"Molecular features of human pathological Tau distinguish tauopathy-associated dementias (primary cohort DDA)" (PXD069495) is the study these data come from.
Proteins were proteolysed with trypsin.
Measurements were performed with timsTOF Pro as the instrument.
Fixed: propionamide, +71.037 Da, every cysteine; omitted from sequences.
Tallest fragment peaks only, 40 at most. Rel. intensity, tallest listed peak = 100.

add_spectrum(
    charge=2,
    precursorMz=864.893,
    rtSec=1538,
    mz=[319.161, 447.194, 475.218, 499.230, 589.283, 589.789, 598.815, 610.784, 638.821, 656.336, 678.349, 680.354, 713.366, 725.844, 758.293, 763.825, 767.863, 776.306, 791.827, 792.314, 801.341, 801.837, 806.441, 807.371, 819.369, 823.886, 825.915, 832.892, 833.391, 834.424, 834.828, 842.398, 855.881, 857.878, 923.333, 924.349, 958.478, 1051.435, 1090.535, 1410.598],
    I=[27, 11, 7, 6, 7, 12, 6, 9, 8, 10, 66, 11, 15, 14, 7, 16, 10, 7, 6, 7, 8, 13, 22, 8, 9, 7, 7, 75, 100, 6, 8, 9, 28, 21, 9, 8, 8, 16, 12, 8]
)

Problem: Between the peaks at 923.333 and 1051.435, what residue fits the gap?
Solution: gap=128.102; residue=lysine (K); residue mass=128.095

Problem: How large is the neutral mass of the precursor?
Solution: 1727.771 Da; that is (m/z − 1.00728) times 2.

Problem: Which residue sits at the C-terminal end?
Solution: K = lysine.

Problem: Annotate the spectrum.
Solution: y3 319.16, y6 678.35, y7 806.44, y9 1090.54, y10²⁺ 589.28, y11²⁺ 638.82, y12²⁺ 725.84, y13²⁺ 807.37, b6 776.31, b7 923.33, b8 1051.44, b11 1410.60, b13²⁺ 791.83, b6-H2O 758.29, parent-CH4SO²⁺ 832.89, parent-H2O²⁺ 855.88, PYVD internal 475.22, parent-CH4SO²⁺ iso1 833.39

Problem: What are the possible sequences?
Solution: DYCVSHM[Oxidation]KPYVDGK
Conf.: firm, 99%

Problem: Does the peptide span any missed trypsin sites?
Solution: The peptide contains none.

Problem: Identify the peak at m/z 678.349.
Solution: m/z 678.349 is labelled y6, which refers to the last 6 residues (PYVDGK), charge 1+.

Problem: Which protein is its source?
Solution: Spectrin alpha chain, non-erythrocytic 1 (SPTAN1, Q13813), residues 2439 to 2452.